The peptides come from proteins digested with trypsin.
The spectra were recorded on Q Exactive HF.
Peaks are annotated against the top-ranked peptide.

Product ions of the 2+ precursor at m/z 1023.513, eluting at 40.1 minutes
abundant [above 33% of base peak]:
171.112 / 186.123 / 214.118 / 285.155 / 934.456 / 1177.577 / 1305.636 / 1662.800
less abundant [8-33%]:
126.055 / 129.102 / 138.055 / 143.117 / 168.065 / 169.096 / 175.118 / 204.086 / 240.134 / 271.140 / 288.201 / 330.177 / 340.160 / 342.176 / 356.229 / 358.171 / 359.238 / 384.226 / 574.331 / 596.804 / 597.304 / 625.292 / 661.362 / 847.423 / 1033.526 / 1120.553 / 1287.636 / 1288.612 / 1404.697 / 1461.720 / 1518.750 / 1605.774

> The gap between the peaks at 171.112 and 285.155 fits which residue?
Gap of 114.043 observed, consistent with residue mass 114.043 for asparagine (N).

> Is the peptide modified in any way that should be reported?
No, none to report.

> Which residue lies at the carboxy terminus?
That is arginine (R).

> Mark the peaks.
143.117 → a2
171.112 → b2
175.118 → y1
186.123 → internal-VN-28
214.118 → internal-VN
271.140 → internal-NVG
285.155 → b3
288.201 → y2
342.176 → internal-GGVQ
356.229 → a4
358.171 → internal-NVGS
359.238 → y3
384.226 → b4
574.331 → y5
625.292 → b8-17
661.362 → y6
847.423 → y8
934.456 → y9
1033.526 → y10
1120.553 → y11
1177.577 → y12
1287.636 → y13-18
1288.612 → y13-17
1305.636 → y13
1404.697 → y14
1461.720 → y15
1518.750 → y16
1605.774 → y17
1662.800 → y18

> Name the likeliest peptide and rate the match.
#1 AVNVGSGGVQGSVSGESNTALR (confidence 0.99)